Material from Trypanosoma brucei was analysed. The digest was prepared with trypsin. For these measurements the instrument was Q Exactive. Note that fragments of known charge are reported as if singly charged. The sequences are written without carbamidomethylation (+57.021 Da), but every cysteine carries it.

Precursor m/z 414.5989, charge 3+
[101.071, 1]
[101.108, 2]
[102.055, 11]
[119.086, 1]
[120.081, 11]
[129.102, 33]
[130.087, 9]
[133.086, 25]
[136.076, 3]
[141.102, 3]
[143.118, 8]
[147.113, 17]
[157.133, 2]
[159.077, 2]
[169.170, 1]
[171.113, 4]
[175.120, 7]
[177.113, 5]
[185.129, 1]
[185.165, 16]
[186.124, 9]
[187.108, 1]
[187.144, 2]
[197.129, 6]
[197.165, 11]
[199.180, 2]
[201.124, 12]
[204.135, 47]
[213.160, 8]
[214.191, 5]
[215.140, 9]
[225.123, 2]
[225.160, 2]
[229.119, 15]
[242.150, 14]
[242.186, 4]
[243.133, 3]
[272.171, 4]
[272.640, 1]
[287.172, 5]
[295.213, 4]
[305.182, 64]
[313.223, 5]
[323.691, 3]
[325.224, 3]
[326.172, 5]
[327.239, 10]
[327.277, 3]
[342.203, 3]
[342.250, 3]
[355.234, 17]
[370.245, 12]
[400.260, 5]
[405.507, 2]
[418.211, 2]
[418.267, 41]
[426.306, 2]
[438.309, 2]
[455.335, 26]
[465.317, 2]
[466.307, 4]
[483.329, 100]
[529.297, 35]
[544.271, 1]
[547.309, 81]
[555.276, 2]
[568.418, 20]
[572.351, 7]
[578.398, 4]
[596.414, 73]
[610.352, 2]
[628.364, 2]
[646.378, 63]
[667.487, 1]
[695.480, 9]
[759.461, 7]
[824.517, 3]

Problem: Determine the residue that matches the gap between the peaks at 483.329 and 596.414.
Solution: A difference of 113.085 is observed; it matches leucine or isoleucine (L/I), residue mass 113.084.

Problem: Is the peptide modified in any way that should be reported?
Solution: No modifications to list.

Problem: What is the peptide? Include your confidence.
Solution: KLAGILVELTGK (confidence 0.99)

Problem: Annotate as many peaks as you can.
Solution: b(5) = 483.329, y(5) = 547.309, b(6) = 596.414, y(3) = 305.182, y(6) = 646.378, y(2) = 204.135, y(4) = 418.267, y(5)-H2O = 529.297, y(1)-H2O = 129.102, a(5) = 455.335, a(6) = 568.418, internal-LAGI = 355.234, y(1) = 147.113, internal-LV-CO = 185.165, internal-VE = 229.119, internal-LAG = 242.150, y(4)-NH3++ = 201.124, b(4) = 370.245, immonium E = 102.055, y(1)-NH3 = 130.087, internal-LT = 215.140, b(7) = 695.480, y(2)-H2O = 186.124, internal-GI-CO = 143.118, internal-LV = 213.160, y(7) = 759.461, internal-LT-H2O = 197.129, y(3)-H2O = 287.172, a(2) = 214.191, b(4)-NH3++ = 177.113, y(4)-H2O = 400.260, b(3) = 313.223, internal-GI = 171.113, b(2) = 242.186, b(6)-H2O = 578.398, b(5)-NH3 = 466.307, b(3)-H2O = 295.213, internal-LVE = 342.203, y(6)++ = 323.691, internal-EL = 243.133, a(4) = 342.250, b(8) = 824.517, internal-LA-CO = 157.133, b(5)-H2O = 465.317, internal-EL-H2O = 225.123, y(6)-H2O = 628.364, b(2)-NH3 = 225.160, internal-TG = 159.077, a(1) = 101.108, internal-LT-CO = 187.144, internal-LA = 185.129, y(2)-NH3 = 187.108, a(7) = 667.487

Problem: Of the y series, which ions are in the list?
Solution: y1, y2, y3, y4, y5, y6 and y7.

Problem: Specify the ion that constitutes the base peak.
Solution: mz=483.329; ion=b(5); description=the first 5 residues (KLAGI), charge 1+